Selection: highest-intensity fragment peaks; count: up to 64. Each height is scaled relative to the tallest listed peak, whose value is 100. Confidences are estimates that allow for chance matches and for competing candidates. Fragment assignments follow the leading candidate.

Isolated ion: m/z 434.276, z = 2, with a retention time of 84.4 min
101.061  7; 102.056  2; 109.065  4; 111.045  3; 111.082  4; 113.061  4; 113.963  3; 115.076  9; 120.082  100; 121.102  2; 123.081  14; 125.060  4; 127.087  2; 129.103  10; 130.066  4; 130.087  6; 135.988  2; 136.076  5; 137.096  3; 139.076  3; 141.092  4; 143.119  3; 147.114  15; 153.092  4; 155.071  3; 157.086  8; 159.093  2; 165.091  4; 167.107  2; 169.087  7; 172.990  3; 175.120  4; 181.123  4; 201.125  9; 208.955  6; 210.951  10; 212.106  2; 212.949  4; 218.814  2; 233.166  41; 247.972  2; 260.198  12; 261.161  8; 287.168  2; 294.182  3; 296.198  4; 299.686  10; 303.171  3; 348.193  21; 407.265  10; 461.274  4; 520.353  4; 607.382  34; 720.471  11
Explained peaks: Imm-F (120.082) | y1-H2O (129.103) | y1-NH3 (130.087) | y1 (147.114) | internal LS (201.125) | a2 (233.166) | y2 (260.198) | b2 (261.161) | b3 (348.193) | y3 (407.265) | b4 (461.274) | y4 (520.353) | y5 (607.382) | y6 (720.471)
Best hit: FLSLFLK, probability 55% or FLSIFLK, probability 30%
Neutral mass: 866.537 Da

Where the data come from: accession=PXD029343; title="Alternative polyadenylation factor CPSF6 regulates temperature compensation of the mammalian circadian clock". Sample species: Homo sapiens. Conditions of this sample: strain: U-2 OS; material: cells. The digest was prepared with trypsin. Mass spectrometer: Q Exactive HF. Fragmentation method: HCD.